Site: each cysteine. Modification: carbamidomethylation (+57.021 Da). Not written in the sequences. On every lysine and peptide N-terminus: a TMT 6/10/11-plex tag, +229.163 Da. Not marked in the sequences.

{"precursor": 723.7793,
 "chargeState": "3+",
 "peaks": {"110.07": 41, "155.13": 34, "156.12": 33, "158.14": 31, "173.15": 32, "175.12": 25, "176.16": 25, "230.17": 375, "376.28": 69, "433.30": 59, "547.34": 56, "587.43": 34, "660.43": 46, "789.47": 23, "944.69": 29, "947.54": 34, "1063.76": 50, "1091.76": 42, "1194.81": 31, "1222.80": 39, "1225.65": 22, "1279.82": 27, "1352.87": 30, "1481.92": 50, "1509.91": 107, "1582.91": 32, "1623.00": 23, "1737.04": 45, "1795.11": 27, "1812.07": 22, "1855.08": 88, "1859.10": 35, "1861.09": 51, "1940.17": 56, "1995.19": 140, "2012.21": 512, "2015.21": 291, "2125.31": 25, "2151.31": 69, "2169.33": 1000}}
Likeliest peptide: KKFMGTELNGK [0.99]
Mods: only the fixed ones; Calculated mass: 2168.3163 Da; Precursor error: -0.1 ppm; Matched intensity: 58%; Backbone bonds with an ion: 10 of 10; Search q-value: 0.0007; Organism: Homo sapiens
Fragment matches: 2169.33 parent, 230.17 tag ion, 1509.91 b7, 376.28 y1, 433.30 y2, 547.34 y3, 1481.92 a7, 1063.76 a3, 660.43 y4, 1737.04 b9, 1091.76 b3, 1222.80 b4, 587.43 b1, 947.54 y7, 1582.91 y10, 1194.81 a4, 944.69 b2, 1279.82 b5, 789.47 y5, 1623.00 b8, 1225.65 y9

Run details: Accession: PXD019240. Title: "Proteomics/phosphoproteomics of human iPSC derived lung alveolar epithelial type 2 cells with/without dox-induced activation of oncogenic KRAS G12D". Organism: Homo sapiens. The peptides result from digestion with trypsin. What were the spectra measured on? Q Exactive HF-X. Fragment peaks have been charge-reduced to 1+ wherever their charge could be determined.